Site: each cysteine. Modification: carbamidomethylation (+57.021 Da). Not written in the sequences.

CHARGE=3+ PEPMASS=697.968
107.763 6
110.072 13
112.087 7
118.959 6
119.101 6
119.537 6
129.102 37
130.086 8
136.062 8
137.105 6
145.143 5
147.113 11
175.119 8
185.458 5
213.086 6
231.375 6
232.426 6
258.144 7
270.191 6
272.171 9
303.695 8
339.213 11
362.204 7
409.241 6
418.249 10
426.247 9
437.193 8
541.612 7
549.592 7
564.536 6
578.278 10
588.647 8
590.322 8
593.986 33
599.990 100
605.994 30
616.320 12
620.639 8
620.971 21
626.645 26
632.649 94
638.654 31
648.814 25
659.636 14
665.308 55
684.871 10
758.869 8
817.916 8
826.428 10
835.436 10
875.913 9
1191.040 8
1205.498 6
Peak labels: nothing assigned
Potential peptides: unassigned

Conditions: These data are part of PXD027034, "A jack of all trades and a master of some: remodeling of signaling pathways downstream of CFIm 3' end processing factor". organism=Homo sapiens. Sample details: material: cultured cells (cell line). Spectra were acquired on Q Exactive HF.